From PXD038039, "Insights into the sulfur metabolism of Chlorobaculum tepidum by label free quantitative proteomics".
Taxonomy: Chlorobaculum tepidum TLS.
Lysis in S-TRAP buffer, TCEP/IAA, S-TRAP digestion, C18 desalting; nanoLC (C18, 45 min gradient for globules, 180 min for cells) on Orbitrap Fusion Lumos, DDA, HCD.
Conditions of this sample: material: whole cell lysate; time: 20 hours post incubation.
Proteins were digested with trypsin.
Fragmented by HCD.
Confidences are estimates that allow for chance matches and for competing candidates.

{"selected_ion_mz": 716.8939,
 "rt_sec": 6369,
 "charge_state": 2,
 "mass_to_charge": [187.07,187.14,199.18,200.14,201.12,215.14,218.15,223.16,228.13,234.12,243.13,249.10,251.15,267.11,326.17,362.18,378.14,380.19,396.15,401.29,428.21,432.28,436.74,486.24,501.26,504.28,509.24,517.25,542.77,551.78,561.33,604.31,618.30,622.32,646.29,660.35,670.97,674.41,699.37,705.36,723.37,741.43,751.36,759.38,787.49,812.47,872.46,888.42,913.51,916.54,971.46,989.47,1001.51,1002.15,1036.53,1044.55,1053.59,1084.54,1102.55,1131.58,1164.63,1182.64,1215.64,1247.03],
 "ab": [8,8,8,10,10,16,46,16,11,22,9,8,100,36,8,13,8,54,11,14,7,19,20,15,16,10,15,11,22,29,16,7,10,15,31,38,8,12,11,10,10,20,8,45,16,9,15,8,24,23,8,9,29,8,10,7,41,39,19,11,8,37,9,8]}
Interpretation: LHEHEIIETLAK
P(correct): 99%
Monoisotopic mass: 1431.7722 Da
Error: +0.7 ppm
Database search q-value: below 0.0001
Protein's organism: Chlorobaculum tepidum
Residues the ladder does not order: A11-K12
Peaks accounted for: 218.15 is y2, 432.28 is y4, 561.33 is y5, 674.41 is y6, 787.49 is y7, 916.54 is y8, 1053.59 is y9, 1182.64 is y10, 660.35 is y11(2+), 251.15 is b2, 380.19 is b3, 517.25 is b4, 646.29 is b5, 759.38 is b6, 872.46 is b7, 436.74 is b7(2+), 1001.51 is b8, 501.26 is b8(2+), 1102.55 is b9, 551.78 is b9(2+), 1215.64 is b10, 200.14 is y2-H2O, 201.12 is y2-NH3, 1164.63 is y10-H2O, 362.18 is b3-H2O, 1084.54 is b9-H2O, 542.77 is b9-H2O(2+), 223.16 is a2, 618.30 is a5, 187.14 is internal TL-CO, 215.14 is internal TL, 243.13 is internal EI, 249.10 is internal HE-H2O, 267.11 is internal HE, 378.14 is internal EHE-H2O, 396.15 is internal EHE, 509.24 is internal EHEI